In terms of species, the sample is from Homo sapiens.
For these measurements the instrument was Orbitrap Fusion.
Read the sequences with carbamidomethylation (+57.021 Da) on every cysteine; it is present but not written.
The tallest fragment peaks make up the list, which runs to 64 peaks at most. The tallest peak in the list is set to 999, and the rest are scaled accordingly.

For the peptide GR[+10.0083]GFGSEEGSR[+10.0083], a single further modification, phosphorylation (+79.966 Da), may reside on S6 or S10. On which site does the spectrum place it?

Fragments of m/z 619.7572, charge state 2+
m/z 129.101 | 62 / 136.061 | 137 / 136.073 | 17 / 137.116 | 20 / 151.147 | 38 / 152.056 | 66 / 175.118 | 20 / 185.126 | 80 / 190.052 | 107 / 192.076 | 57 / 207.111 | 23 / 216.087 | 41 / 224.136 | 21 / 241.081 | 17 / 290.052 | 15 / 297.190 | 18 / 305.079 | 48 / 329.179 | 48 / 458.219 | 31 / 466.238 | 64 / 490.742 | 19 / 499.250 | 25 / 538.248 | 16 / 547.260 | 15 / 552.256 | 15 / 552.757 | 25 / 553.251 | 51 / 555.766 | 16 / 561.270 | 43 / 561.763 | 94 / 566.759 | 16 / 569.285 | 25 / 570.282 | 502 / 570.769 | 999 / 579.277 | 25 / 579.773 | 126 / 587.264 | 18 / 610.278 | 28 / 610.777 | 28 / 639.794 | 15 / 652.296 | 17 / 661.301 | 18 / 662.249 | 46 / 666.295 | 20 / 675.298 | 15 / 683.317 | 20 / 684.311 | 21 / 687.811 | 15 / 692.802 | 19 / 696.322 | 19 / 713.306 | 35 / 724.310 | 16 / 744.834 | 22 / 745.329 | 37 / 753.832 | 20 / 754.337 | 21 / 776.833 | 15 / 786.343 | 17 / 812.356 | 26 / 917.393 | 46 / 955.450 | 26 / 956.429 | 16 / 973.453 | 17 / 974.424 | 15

The site is S6, and the peptide is written GR[+10.0083]GFGS[+79.9663]EEGSR[+10.0083]. S6 accounts for y3 at 329.179, y4 at 458.219 and y5 at 587.264, which S10 cannot do.

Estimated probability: 0.99
Marked peaks:
ion	m/z
parent-H3PO4²⁺	570.77
y1	185.13
y3	329.18
y9-H3PO4	917.39
y7-H3PO4	713.31
y4	458.22
b8-H3PO4	812.36
b2-NH3	207.11
b2	224.14
b7-H3PO4	683.32
y5	587.26